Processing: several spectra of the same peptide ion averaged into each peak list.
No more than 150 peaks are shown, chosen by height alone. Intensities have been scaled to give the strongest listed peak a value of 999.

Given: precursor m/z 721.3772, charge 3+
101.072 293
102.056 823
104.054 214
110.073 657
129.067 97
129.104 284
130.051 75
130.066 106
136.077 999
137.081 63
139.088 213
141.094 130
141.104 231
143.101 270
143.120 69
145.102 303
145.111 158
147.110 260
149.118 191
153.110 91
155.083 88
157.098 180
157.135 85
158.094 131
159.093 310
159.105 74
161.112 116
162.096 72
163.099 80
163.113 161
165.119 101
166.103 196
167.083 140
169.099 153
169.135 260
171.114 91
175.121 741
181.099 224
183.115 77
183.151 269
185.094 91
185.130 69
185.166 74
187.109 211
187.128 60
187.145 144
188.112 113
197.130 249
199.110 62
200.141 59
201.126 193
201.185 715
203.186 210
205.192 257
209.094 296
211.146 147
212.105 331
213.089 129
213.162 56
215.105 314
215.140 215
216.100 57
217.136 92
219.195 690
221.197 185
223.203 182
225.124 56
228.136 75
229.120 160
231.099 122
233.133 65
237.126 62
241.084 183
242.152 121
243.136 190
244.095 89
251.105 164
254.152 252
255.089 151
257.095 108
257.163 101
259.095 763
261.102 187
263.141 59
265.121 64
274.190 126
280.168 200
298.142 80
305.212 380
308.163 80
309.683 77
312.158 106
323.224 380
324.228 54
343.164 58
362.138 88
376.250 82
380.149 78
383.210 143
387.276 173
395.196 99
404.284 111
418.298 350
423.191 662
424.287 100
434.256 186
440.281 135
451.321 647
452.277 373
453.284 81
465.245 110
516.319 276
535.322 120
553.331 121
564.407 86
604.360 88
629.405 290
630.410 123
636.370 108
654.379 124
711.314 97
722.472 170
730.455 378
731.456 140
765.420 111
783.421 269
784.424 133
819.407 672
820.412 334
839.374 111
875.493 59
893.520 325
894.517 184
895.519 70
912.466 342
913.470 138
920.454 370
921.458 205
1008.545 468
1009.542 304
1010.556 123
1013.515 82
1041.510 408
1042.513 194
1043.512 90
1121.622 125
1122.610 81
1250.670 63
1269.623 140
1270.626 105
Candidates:
#1 (+304.21)-FTTEEEIDYTIELVR (confident)
PTMs: an iTRAQ 8-plex tag on the N-terminus; Elemental formula: C90[13C]7H152N21[15N]O33; Monoisotopic mass: 2161.1097 Da; Source protein: Cysteine desulfurase IscS (iscS, P0A6B7); Location: 360-374; Organism: Escherichia coli
Assigned peaks: 102.056 is immonium E, 136.077 is immonium Y, 137.081 is immonium Y iso1, 158.094 is y1-NH3, 175.121 is y1, 257.163 is y2-NH3, 274.190 is y2, 305.212 is whole tag, 362.138 is internal DYT-H2O, 380.149 is internal DYT, 387.276 is y3, 424.287 is a1, 452.277 is b1, 453.284 is b1 iso1, 516.319 is y4, 535.322 is b2-H2O, 553.331 is b2, 629.405 is y5, 630.410 is y5 iso1, 636.370 is b3-H2O, 654.379 is b3, 730.455 is y6, 731.456 is y6 iso1, 765.420 is b4-H2O, 783.421 is b4, 784.424 is b4 iso1, 875.493 is y7-H2O, 893.520 is y7, 894.517 is y7 iso1, 895.519 is y7 iso2, 912.466 is b5, 913.470 is b5 iso1, 1008.545 is y8, 1009.542 is y8 iso1, 1010.556 is y8 iso2, 1013.515 is a6, 1041.510 is b6, 1042.513 is b6 iso1, 1043.512 is b6 iso2, 1121.622 is y9, 1122.610 is y9 iso1, 1250.670 is y10, 1269.623 is b8, 1270.626 is b8 iso1

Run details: The sample was prepared from Escherichia coli. The peptide ions were fragmented by HCD.